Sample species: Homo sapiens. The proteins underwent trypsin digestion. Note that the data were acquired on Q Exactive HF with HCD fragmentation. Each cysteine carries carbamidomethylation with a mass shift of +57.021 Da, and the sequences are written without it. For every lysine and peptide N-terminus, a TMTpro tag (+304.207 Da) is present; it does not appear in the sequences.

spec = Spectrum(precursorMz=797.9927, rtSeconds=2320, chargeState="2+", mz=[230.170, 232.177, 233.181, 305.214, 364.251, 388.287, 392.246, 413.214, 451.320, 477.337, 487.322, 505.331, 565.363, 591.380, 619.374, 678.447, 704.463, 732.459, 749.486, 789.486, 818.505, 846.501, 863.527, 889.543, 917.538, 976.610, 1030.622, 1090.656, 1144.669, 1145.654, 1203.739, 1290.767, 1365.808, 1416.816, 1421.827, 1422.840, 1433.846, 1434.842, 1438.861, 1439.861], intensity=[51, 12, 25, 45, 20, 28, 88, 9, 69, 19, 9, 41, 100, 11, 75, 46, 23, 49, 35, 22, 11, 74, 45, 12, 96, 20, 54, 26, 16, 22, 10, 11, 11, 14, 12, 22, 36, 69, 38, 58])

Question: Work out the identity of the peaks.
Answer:
451.320	y1 +K
565.363	y2 +N
678.447	y3 +I
749.486	y4 +A
863.527	y5 +N
976.610	y6 +L
1090.656	y7 +N
1203.739	y8 +I
392.246	b1 +S
505.331	b2 +I
619.374	b3 +N
732.459	b4 +L
846.501	b5 +N
917.538	b6 +A
1030.622	b7 +I
1144.669	b8 +N
487.322	b2-H2O
364.251	a1
477.337	a2
591.380	a3
704.463	a4
818.505	a5
889.543	a6
789.486	precursor-NH3++
413.214	int. NLNA
305.214	whole tag

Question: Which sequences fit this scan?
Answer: SINLNAINK
Conf.: confident
Next best: none

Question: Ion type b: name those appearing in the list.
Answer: b1, b2, b3, b4, b5, b6, b7 and b8.

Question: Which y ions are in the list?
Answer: y1, y2, y3, y4, y5, y6, y7 and y8.

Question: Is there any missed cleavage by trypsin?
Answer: There are none.

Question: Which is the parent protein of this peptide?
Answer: Fructose-bisphosphate aldolase A (ALDOA, P04075), residues 281 to 289.